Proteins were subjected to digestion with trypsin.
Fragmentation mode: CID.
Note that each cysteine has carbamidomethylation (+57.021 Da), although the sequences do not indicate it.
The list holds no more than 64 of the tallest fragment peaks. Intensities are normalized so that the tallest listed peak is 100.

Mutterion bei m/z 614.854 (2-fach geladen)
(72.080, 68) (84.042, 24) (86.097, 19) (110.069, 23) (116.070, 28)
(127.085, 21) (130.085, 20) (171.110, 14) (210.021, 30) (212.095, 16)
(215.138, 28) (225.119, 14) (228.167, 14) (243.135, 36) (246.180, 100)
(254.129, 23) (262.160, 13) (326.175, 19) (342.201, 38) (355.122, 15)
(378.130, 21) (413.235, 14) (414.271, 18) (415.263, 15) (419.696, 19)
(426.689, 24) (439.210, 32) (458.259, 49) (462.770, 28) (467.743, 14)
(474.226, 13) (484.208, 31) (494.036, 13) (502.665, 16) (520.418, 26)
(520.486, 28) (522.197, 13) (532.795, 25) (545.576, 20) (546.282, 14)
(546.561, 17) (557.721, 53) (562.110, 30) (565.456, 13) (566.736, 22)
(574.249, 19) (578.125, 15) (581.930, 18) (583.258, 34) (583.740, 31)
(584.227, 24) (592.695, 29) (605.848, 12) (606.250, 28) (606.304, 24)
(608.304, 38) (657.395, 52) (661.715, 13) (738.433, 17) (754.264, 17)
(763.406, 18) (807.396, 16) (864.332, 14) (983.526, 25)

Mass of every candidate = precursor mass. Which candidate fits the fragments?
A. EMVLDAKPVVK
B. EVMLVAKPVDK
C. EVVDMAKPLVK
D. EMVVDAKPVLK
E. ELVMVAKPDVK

ELVMVAKPDVK, option E. Ion matches (b and y): 2 for A, 2 for B, 3 for C, 1 for D and 6 for E.

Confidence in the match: fairly confident, 95%
Labelled peaks:
ion	m/z
immonium V	72.080
immonium L/I	86.097
y(1)-NH3	130.085
a(2)	215.138
b(2)-H2O	225.119
b(2)	243.135
y(2)	246.180
b(3)	342.201
y(4)	458.259
b(10)-H2O 2+	532.795
p-H2O 2+	605.848
y(6)	657.395
b(9)	983.526